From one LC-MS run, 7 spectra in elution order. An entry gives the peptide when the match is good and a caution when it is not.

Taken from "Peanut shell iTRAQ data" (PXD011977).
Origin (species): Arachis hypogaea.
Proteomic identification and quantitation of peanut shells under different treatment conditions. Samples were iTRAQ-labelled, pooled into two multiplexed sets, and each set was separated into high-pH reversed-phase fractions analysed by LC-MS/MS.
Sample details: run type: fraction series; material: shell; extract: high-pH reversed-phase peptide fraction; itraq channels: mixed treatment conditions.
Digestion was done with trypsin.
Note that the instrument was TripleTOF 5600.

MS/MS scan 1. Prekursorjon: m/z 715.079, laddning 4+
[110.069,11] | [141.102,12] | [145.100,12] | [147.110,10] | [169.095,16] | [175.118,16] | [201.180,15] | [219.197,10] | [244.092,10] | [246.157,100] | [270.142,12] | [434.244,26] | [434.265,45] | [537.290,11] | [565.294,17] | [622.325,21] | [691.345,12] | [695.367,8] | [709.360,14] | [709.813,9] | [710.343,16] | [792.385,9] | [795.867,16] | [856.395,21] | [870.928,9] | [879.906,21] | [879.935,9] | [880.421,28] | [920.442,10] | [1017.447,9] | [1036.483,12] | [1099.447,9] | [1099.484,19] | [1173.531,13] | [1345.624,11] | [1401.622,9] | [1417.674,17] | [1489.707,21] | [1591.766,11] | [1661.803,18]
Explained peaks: 175.118 is y1, 246.157 is y2, 1489.707 is y14, 795.867 is y15++, 1661.803 is y16, 879.935 is y17++, 434.265 is b1, 565.294 is b2, 622.325 is b3, 709.360 is b4, 856.395 is b5, 1099.484 is b7, 1401.622 is y13-NH3, 870.928 is y17-H2O++, 691.345 is b4-H2O
Top hit: (itraq8)-EMGSM(ox)QDPATAGASQSNREEVDAR
Conf.: 0.90
PTMs: an iTRAQ 8-plex tag on the N-terminus and oxidation on M5
Calculated monoisotopic mass: 2856.2921 Da
From protein: RRM domain-containing protein (Ahy_A03g010582, A0A445DMT5)
Protein positions: 45-68
Precursor neutral mass: 2856.287 Da

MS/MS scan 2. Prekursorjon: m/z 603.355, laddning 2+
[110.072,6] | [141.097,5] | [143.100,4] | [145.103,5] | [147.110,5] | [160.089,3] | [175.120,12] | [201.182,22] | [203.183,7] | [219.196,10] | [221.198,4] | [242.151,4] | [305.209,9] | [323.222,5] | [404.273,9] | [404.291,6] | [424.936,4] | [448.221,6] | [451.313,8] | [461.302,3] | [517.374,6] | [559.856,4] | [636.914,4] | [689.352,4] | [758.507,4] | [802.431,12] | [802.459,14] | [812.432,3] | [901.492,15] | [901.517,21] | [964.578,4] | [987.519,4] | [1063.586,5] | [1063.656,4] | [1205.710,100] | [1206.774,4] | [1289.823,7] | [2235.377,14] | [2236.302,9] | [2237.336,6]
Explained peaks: 175.120 is y1, 448.221 is y4, 689.352 is y6, 802.431 is y7, 404.273 is b1, 517.374 is b2, 758.507 is b4, 1205.710 is p
Top hit: (itraq8)-VLQISGER
Conf.: 0.90
PTMs: an iTRAQ 8-plex tag on the N-terminus
Calculated monoisotopic mass: 1204.7082 Da
Precursor neutral mass: 1204.695 Da

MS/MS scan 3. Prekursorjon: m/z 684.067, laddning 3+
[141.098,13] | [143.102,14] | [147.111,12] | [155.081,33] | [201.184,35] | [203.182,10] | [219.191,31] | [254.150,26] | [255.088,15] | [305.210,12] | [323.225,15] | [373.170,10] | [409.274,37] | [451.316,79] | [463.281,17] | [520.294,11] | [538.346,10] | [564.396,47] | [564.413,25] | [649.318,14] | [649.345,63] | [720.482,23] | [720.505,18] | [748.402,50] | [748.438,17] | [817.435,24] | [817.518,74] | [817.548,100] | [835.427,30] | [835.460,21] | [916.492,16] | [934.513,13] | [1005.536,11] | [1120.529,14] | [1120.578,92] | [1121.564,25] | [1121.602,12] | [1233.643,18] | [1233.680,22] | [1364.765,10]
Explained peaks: 451.316 is y1, 564.396 is y2, 720.482 is y4, 817.548 is y5, 409.274 is y5++, 463.281 is b2, 520.294 is b3, 649.345 is b4, 748.402 is b5, 835.460 is b6, 934.513 is b7, 1005.536 is b8, 1120.578 is b9, 1233.680 is b10, 817.435 is b6-H2O, 916.492 is b7-H2O, 155.081 is PG internal, 254.150 is PGV internal, 373.170 is GEVS internal, 305.210 is intact tag
Top hit: (itraq8)-SAGEVSVADLPGVLK(itraq8)
Conf.: 0.99
PTMs: an iTRAQ 8-plex tag on the N-terminus and an iTRAQ 8-plex tag on K15
Calculated monoisotopic mass: 2049.1931 Da
Precursor neutral mass: 2049.179 Da

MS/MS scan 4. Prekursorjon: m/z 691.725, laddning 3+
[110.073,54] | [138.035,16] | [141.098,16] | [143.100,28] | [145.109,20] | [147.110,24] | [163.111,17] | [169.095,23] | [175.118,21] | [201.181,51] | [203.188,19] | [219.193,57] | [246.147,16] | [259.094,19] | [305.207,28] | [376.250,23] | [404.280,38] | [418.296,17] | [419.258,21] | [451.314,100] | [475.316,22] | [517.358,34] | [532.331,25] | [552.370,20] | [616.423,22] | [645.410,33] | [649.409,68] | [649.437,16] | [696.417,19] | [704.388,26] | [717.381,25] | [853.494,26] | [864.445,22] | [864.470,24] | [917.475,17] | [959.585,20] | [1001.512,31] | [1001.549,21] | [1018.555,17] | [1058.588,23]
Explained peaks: 175.118 is y1, 717.381 is y6, 864.470 is y7, 1001.512 is y8, 404.280 is b1, 517.358 is b2, 616.423 is b3, 959.585 is b6, 110.073 is immonium H
Top hit: (itraq8)-VLVTNQLHFLSQVDR
Conf.: 0.99
PTMs: an iTRAQ 8-plex tag on the N-terminus
Calculated monoisotopic mass: 2072.1685 Da
Precursor neutral mass: 2072.153 Da

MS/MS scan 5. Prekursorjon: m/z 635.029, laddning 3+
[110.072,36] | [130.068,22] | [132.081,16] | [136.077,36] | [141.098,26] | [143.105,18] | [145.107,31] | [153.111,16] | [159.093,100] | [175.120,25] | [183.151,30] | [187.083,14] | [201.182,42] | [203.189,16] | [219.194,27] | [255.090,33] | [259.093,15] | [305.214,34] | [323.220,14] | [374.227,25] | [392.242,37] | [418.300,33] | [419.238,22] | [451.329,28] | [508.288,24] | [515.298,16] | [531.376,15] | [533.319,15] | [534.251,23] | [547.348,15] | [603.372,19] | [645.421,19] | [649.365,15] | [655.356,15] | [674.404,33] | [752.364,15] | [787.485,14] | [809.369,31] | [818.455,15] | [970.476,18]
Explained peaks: 175.120 is y1, 603.372 is y5, 674.404 is y6, 787.485 is y7, 392.242 is b1, 515.298 is y4-NH3, 305.214 is intact tag
Top hit: (itraq8)-SPPSLATASLAAPIFR
Conf.: 0.90
PTMs: an iTRAQ 8-plex tag on the N-terminus
Calculated monoisotopic mass: 1902.0882 Da
From protein: BEACH-type PH domain-containing protein (Ahy_B04g071766, A0A444ZLJ8)
Protein positions: 721-736
Precursor neutral mass: 1902.065 Da

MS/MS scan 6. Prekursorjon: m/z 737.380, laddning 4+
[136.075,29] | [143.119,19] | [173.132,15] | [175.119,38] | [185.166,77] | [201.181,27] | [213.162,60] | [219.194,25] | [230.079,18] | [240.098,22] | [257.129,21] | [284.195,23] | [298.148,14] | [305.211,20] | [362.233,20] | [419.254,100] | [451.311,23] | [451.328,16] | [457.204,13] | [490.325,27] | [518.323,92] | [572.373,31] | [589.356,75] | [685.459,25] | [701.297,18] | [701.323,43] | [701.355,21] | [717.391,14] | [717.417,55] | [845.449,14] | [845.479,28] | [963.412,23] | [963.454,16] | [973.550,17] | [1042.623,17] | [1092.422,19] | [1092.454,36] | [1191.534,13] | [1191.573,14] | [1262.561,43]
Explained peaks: 419.254 is b1, 518.323 is b2, 589.356 is b3, 717.417 is b4, 845.479 is b5, 973.550 is b6, 490.325 is a2, 457.204 is LNDN internal, 305.211 is intact tag
Top hit: (itraq8)-NVAQQQQTGGAADQLASLSLNDNLVS
Conf.: 0.60
Other possibilities: something unlisted, 0.40
Precursor neutral mass: 2945.491 Da

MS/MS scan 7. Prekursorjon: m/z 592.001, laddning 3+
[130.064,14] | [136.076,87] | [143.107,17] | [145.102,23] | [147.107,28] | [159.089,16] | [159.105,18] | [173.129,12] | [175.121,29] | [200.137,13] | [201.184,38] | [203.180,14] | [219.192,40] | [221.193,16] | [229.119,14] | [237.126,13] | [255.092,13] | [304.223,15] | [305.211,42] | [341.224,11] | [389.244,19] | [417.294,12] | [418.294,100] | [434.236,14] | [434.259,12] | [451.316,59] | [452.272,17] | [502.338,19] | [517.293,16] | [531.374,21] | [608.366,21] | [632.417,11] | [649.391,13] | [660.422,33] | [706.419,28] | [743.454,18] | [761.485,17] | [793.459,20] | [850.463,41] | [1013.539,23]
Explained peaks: 175.121 is y1, 389.244 is y3, 502.338 is y4, 649.391 is y5, 706.419 is y6, 793.459 is y7, 850.463 is y8, 1013.539 is y9, 418.294 is b1, 531.374 is b2, 660.422 is b3, 761.485 is b4, 743.454 is b4-H2O, 632.417 is a3, 136.076 is immonium Y, 305.211 is intact tag
Top hit: (itraq8)-ILETYGSGFLITR
Conf.: 0.99
PTMs: an iTRAQ 8-plex tag on the N-terminus
Calculated monoisotopic mass: 1772.9979 Da
From protein: Aminopeptidase (Ahy_A07g033251, A0A445C8Y0)
Protein positions: 820-832
Precursor neutral mass: 1772.981 Da